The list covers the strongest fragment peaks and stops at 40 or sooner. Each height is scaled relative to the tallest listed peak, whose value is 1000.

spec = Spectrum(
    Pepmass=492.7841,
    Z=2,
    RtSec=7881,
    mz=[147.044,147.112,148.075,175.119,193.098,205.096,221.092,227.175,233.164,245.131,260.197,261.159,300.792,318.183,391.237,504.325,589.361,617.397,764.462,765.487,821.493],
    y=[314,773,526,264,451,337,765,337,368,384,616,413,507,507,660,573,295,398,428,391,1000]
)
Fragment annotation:
y7 821.493
y1 147.112
b2 221.092
y3 391.237
y2 260.197
y4 504.325
int GFL 318.183
a2 193.098
y6 764.462
int FL 261.159
y5 617.397
int LM 245.131
int FL-CO 233.164
int GF 205.096
int LL 227.175
Best candidate: YGFLLMLK (prob. 0.70) / YGFLIMLK (prob. 0.25) / YGFLLLMK (prob. 0.05)

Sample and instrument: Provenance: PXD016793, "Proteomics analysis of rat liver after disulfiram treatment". The sample under study is from Rattus norvegicus. Conditions of this sample: strain: Sprague-Dawley; material: liver; treatment: disulfiram; dose: 100 mg/kg body weight; medium: standard diet; time: 12 weeks. Proteolytic enzyme: trypsin. Tandem mass spectra were obtained on Q Exactive by means of HCD fragmentation.